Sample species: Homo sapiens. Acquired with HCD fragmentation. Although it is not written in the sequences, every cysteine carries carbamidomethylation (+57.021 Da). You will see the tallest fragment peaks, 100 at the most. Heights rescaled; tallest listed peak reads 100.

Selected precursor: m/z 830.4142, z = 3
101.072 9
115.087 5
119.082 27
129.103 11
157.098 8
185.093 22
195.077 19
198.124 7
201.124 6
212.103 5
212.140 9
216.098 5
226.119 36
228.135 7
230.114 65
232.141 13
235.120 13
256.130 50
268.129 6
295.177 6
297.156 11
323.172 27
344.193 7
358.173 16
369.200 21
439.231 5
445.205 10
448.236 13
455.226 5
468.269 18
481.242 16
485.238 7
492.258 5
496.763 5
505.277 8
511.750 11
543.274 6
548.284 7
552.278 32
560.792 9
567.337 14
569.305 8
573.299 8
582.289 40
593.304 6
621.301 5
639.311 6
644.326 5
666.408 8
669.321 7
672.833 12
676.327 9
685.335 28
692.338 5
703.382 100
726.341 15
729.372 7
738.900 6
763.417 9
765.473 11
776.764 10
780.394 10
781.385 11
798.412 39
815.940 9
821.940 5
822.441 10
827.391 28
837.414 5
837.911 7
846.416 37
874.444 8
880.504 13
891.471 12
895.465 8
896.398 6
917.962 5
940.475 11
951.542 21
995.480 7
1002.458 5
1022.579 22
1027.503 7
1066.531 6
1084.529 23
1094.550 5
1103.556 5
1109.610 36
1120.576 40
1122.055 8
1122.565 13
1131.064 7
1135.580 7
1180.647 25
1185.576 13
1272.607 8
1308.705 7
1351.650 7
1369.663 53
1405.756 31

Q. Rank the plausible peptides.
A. TQQSKPQPPQPSTGSLTGSPHLSE (0.99)

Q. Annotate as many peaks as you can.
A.
- Imm-Q, 101.072
- int(PS-CO), 157.098
- int(PS), 185.093
- int(PQ-CO), 198.124
- int(SL), 201.124
- b2-H2O, 212.103
- int(QS), 216.098
- int(PQ), 226.119
- b2, 230.114
- int(PH), 235.120
- int(PQP), 323.172
- int(QSK), 344.193
- b3, 358.173
- b8-H2O(2+), 439.231
- b4, 445.205
- b8(2+), 448.236
- y4, 485.238
- b9(2+), 496.763
- int(PSTGSL), 543.274
- int(PQPPQ), 548.284
- b10-NH3(2+), 552.278
- b10(2+), 560.792
- b5, 573.299
- y5, 582.289
- b12-NH3(2+), 644.326
- y6, 669.321
- y14-H2O(2+), 676.327
- y14(2+), 685.335
- y7, 726.341
- b7-H2O, 780.394
- b7-NH3, 781.385
- b7, 798.412
- y8, 827.391
- y17-H2O(2+), 837.414
- y17-NH3(2+), 837.911
- y17(2+), 846.416
- b8, 895.465
- y9, 940.475
- y10, 1027.503
- y21(2+), 1066.531
- y11, 1084.529
- b10-NH3, 1103.556
- b10, 1120.576
- y22-NH3(2+), 1122.055
- y22-NH3(2+) iso1, 1122.565
- y12, 1185.576
- y13, 1272.607
- y14-H2O, 1351.650
- y14, 1369.663

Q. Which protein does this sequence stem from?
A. FERM, ARHGEF and pleckstrin domain-containing protein 1 (FARP1, Q9Y4F1), residues 459 to 482.

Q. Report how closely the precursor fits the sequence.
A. The error is +0.6 ppm relative to the theoretical m/z of 830.4137.

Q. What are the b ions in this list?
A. b2, b3, b4, b5, b7, b8, b9 and b10.

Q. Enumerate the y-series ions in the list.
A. y4, y5, y6, y7, y8, y9, y10, y11, y12, y13, y14, y17 and y21.